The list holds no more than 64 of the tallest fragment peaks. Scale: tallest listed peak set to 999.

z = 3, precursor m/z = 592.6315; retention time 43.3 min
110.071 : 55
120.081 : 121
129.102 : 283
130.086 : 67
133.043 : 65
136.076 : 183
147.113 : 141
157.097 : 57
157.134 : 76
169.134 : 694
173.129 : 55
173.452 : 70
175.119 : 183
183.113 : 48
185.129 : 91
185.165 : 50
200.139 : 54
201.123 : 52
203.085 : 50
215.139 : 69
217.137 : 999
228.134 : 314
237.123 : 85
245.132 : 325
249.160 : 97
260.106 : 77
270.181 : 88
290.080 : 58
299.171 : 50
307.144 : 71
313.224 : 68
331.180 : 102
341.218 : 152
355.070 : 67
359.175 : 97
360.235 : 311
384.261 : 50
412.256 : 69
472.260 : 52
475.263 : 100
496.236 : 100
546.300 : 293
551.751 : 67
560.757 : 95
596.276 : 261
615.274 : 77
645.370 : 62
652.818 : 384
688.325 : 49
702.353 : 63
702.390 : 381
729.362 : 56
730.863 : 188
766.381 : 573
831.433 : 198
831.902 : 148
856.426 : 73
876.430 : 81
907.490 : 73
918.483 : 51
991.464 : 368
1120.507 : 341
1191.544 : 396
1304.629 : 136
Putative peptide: IMAGVLAEC[Carbamidomethyl]EGVADGKR, very strong, 99%
Modifications: carbamidomethylation on C9
Monoisotopic mass: 1774.8706 Da
Precursor error: +1.2 ppm
Intensity explained: 73%
Bonds covered: 15 of 16
Protein: YqeY-like protein (SMUL_1485, A0AA86DZG1)
Species: Sulfurospirillum multivorans
Precursor neutral mass: 1774.873 Da
Order not shown by the fragments: G15-K16
Peaks accounted for:
* 175.119 = y1
* 360.235 = y3
* 475.263 = y4
* 546.300 = y5
* 645.370 = y6
* 702.390 = y7
* 831.433 = y8
* 991.464 = y9
* 496.236 = y9(2+)
* 1120.507 = y10
* 560.757 = y10(2+)
* 1191.544 = y11
* 596.276 = y11(2+)
* 1304.629 = y12
* 652.818 = y12(2+)
* 702.353 = y13(2+)
* 730.863 = y14(2+)
* 766.381 = y15(2+)
* 831.902 = y16(2+)
* 245.132 = b2
* 472.260 = b5
* 551.751 = y10-H2O(2+)
* 217.137 = a2
* 129.102 = GV-CO internal
* 157.097 = GV internal
* 157.134 = LA-CO internal
* 185.129 = LA internal
* 203.085 = MA internal
* 228.134 = AGV internal
* 260.106 = MAG internal
* 270.181 = GVL internal
* 290.080 = EC[Carbamidomethyl] internal
* 341.218 = AGVL internal
* 359.175 = MAGV internal
* 133.043 = imm C(cam)

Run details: The study's record names Sulfurospirillum multivorans and Sulfurospirillum cavolei NBRC 109482. Recorded for this sample: material: cells; extract: crude extract, short SDS gel cleanup. Digest: trypsin. Instrument = Orbitrap Fusion; fragmentation = HCD.